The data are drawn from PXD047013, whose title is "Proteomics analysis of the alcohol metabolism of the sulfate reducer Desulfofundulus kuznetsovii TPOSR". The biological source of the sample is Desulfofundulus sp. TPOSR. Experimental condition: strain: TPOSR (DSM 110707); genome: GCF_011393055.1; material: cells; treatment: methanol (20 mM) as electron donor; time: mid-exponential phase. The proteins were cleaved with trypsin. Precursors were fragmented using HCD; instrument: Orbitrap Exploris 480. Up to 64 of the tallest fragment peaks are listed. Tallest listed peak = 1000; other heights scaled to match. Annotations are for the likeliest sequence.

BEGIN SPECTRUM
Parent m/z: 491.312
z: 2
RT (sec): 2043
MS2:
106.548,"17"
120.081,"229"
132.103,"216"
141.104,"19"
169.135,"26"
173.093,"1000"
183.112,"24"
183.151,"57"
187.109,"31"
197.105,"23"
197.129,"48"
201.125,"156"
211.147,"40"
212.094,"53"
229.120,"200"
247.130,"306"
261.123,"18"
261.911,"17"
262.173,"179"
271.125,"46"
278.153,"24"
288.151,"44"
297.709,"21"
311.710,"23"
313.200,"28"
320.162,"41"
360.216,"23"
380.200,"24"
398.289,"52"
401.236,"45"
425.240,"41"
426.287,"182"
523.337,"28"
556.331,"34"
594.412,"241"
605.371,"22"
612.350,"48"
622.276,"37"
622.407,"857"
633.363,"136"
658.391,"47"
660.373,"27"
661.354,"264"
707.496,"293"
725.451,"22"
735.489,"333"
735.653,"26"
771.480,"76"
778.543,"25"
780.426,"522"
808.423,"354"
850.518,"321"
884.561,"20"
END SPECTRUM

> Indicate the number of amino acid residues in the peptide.
Residues: 9.

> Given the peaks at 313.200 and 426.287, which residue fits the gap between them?
Here the gap is 113.087, a match for leucine or isoleucine (L/I) with its residue mass of 113.084.

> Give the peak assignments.
132.103 y1, 197.105 b2-NH3, 229.120 y2-H2O, 247.130 y2, 262.173 b5^2, 311.710 b6^2, 313.200 b3, 360.216 y3, 398.289 a4, 425.240 PVID internal, 426.287 b4, 523.337 b5, 556.331 y5, 594.412 a6, 605.371 b6-NH3, 622.407 b6, 707.496 a7, 735.489 b7, 850.518 b8

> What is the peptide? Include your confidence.
GRVIPVIDL
Confidence: 99%
Lower-ranked matches: none